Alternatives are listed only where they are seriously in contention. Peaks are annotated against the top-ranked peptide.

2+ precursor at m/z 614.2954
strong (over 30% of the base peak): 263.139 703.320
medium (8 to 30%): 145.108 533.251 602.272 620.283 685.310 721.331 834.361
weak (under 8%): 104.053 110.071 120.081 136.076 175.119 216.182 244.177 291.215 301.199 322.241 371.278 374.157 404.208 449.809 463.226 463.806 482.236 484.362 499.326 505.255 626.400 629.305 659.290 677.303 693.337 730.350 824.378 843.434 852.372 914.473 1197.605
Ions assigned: 263.139 y2 +PF | 824.378 y7 | 244.177 b1 +[iTRAQ4plex]-V | 404.208 b2 +C[Carbamidomethyl] | 533.251 b3 +E | 620.283 b4 +S | 721.331 b5 +T | 852.372 b6 +M | 602.272 b4-18 | 703.320 b5-18 | 834.361 b6-18 | 216.182 a1 | 505.255 a3 | 693.337 a5 | 104.053 immonium M | 120.081 immonium F | 145.108 tag ion
Possible sequences:
- [iTRAQ4plex]-VC[Carbamidomethyl]ESTMLPF: 99%
Molecular formula: C51[13C]3H86N11[15N]O16S2 | Error: -2.8 ppm | Matched intensity: 72% | Cleavages seen: 7 of 8 | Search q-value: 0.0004 | Protein match: Tektin-3 (Tekt3, Q6X6Z7) | Protein positions: 75-83 | Organism: Mus musculus | Termini: one end was not made by the enzyme | Order not shown by the fragments: P8-F9

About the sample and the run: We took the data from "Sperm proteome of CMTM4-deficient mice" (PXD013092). Species sampled: Mus musculus. Experimental condition: material: sperm; itraq mix: Cmtm4 knockout and wild type. Enzymatic digestion was performed using trypsin. Measured on Q Exactive.